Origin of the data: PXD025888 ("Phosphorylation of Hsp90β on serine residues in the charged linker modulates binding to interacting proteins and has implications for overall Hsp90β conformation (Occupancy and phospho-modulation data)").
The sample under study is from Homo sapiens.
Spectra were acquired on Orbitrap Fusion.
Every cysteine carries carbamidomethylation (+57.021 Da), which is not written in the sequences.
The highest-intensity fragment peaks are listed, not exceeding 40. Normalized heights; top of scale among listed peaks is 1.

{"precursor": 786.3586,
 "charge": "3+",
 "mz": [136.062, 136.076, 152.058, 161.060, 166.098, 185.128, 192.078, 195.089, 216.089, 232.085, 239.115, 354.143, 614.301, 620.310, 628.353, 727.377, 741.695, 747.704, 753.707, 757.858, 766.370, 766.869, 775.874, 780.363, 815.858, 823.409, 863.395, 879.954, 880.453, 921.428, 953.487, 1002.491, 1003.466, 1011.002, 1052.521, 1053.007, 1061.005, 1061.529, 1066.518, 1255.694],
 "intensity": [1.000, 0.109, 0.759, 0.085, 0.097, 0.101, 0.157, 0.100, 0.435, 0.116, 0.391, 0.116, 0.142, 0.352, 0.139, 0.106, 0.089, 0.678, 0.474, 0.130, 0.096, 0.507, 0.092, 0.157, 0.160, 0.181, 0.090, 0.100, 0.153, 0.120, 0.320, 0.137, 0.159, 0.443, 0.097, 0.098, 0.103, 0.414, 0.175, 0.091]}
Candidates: {"HTDFLLPHER[+10.0083]AS[+79.9663]QDGSGFSR[+10.0083]": "99%"}
Formula: C85[13C]12H146N23[15N]8O35P | Intensity explained: 49% | Bond coverage: 7 of 19 | Protein: Zinc finger protein 318 (ZNF318, Q5VUA4) | Residues: 490-509 | Neutral mass: 2356.054 Da | Residues the ladder does not order: H1-T2, F4-L5, P7-S12, Q13-D14, G15-S19
Fragment matches:
766.869,y14-H3PO4²⁺
753.707,precursor-H3PO4³⁺
1011.002,y18-H3PO4²⁺
1061.529,y19-H3PO4²⁺
239.115,b2
620.310,y6
953.487,y17-H3PO4²⁺
823.409,y15-H3PO4²⁺
815.858,y14²⁺
1003.466,y10-H3PO4
780.363,precursor-H2O³⁺
880.453,y16-H3PO4²⁺ M+1
614.301,b5
1002.491,y17²⁺
354.143,b3
727.377,b6
185.128,y1
879.954,y16-H3PO4²⁺
863.395,y8